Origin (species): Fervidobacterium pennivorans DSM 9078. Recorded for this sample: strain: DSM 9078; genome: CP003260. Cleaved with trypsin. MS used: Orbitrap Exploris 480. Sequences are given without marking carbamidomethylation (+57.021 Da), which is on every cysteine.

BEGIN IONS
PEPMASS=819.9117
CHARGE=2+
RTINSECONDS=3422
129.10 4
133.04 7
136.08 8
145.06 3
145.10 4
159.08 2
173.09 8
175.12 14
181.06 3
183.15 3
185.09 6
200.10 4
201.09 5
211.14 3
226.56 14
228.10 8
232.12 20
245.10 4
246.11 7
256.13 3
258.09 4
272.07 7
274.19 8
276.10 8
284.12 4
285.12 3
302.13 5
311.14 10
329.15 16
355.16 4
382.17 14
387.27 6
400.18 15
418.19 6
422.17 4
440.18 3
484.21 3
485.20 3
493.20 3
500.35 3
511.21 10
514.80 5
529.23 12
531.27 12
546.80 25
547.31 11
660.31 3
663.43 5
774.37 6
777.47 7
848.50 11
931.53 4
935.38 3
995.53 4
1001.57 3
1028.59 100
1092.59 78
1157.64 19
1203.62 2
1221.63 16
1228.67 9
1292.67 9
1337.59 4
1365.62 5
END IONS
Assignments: y1 +R 175.12 | y2 +V 274.19 | y3 +I 387.27 | y4 +L 500.35 | y6 +NY 777.47 | y7 +A 848.50 | y8 +M[+15.9949] 995.53 | y9 +P 1092.59 | y9(2+) 546.80 | y10 +E 1221.63 | y11 +A 1292.67 | b2 +SG 145.06 | b3 +T 246.11 | b5 +TA 418.19 | b13 1365.62 | y8-CH4SO 931.53 | y9-CH4SO 1028.59 | y9-CH4SO(2+) 514.80 | y10-CH4SO 1157.64 | y10-H2O 1203.62 | y11-CH4SO 1228.67 | b3-H2O 228.10 | b4-H2O 329.15 | b5-H2O 400.18 | b6-H2O 529.23 | internal TA-CO 145.10 | internal GT 159.08 | internal TA 173.09 | internal AE 201.09 | internal PM[+15.9949] 245.10 | internal TAE-H2O 284.12 | internal TAE 302.13 | imm. Y 136.08
Potential peptides:
* SGTTAEPM[+15.9949]ANYLIVR: 99%
Modifications: oxidation on M8; Formula: C70H115N19O24S; Calculated mass: 1637.8083 Da; Precursor error: +0.3 ppm; Bond coverage: 12 of 14; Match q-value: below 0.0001; Protein match: Glucose-6-phosphate isomerase (pgi, H9UDI4); Location: 139-153; Neutral mass: 1637.809 Da; Order taken from the database: S1-G2, N10-Y11